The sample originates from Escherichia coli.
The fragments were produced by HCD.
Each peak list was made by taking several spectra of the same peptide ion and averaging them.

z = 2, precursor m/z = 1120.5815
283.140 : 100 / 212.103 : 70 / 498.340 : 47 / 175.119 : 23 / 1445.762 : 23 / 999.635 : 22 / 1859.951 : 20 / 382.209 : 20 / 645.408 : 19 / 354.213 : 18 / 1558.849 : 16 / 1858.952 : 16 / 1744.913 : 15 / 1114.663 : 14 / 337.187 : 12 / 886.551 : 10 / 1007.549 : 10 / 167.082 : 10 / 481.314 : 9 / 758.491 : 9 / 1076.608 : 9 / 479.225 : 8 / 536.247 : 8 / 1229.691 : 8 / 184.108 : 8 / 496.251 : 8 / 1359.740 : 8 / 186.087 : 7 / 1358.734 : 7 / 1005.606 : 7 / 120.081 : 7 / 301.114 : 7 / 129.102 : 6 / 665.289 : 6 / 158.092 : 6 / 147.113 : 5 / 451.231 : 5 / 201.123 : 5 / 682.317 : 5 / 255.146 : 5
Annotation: 175.119 y1; 498.340 y4; 645.408 y5; 758.491 y6; 886.551 y7; 999.635 y8; 1114.663 y9; 1229.691 y10; 1358.734 y11; 1445.762 y12; 1558.849 y13; 1744.913 y15; 1858.952 y16; 212.103 b2; 283.140 b3; 382.209 b4; 496.251 b5; 682.317 b7; 158.092 y1-NH3; 481.314 y4-NH3; 479.225 b5-NH3; 536.247 b6-NH3; 665.289 b7-NH3; 184.108 a2; 255.146 a3; 354.213 a4; 186.087 int NA; 201.123 int LS; 301.114 int NGE; 120.081 imm F; 1359.740 y11 isotope; 1859.951 y16 isotope
Assignment: PNAVNGELSEDDIQLFPLLR (very high)
Bond coverage: 15 of 19
Protein: Glutaredoxin 2 (grxB, P0AC59)
Residues whose order the peaks leave open: P1-N2, G6-E7, P17-L19